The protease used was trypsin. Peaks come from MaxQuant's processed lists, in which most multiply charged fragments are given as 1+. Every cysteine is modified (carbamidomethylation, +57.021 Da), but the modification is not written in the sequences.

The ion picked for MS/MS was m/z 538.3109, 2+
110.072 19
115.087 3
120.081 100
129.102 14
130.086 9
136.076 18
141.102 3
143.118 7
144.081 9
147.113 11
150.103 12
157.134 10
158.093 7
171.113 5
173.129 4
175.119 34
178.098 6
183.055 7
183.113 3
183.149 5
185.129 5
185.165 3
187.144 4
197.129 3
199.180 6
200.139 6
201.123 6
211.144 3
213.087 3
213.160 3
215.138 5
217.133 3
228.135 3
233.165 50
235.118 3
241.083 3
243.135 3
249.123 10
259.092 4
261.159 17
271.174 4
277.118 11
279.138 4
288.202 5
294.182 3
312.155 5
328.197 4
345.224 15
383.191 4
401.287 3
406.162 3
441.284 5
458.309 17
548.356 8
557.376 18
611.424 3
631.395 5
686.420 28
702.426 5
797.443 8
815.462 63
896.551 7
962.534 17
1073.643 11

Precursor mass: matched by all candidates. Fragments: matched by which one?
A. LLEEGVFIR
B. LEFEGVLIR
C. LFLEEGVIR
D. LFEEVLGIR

LFEEVLGIR, labeled D. b and y ions with a match: 3 for A, 7 for B, 5 for C and 9 for D.

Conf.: 0.99
Interpreted peaks:
120.081	Imm-F
143.118	internal-LG-CO
158.093	y1-NH3
171.113	internal-LG
175.119	y1
185.165	internal-VL-CO
213.160	internal-VL
233.165	a2
241.083	internal-EE-H2O
249.123	internal-FE-CO
259.092	internal-EE
261.159	b2
271.174	y2-NH3
277.118	internal-FE
288.202	y2
328.197	y3-NH3
345.224	y3
406.162	internal-FEE
441.284	y4-NH3
458.309	y4
557.376	y5
686.420	y6
815.462	y7
962.534	y8